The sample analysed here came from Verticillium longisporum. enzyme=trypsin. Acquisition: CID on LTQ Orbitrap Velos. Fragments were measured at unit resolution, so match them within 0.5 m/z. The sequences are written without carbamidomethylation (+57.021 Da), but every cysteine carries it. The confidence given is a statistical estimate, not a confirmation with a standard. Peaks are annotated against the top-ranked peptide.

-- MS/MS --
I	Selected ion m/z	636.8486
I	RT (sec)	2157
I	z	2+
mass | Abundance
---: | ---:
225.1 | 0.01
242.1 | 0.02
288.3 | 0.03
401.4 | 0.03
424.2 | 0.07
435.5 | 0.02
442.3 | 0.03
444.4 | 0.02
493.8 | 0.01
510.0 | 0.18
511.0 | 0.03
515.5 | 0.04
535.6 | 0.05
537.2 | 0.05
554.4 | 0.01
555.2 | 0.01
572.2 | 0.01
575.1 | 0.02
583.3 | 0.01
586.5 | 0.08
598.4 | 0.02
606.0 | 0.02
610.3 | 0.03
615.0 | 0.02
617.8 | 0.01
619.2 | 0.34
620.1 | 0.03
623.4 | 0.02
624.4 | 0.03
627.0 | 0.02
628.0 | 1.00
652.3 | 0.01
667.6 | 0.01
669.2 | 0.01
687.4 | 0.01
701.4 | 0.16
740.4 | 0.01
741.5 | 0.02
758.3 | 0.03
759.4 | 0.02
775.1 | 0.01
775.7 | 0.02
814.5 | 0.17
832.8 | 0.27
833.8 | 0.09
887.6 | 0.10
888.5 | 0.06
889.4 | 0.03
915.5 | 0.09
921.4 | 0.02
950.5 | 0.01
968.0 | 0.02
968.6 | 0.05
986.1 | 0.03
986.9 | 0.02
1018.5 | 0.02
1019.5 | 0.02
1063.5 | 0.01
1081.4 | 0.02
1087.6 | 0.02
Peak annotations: y2 +LR 288.3 | y3 +L 401.4 | y4 +N 515.5 | y5 +A 586.5 | y6 +D 701.4 | y7 +L 814.5 | y8 +T 915.5 | b8 758.3 | b5-NH3 442.3 | b8-NH3 741.5 | precursor-H2O^2+ 628.0 | b8 isotope 759.4
Top candidate: QGTATLDANLLR
Confidence in the match: 99%
Alternative assignments: none
Modified residues: none; Precursor mass error: -0.6 ppm; Explained intensity: 47%; Bond coverage: 7 of 11; Neutral mass: 1271.683 Da; Order not shown by the fragments: Q1-A4, L11-R12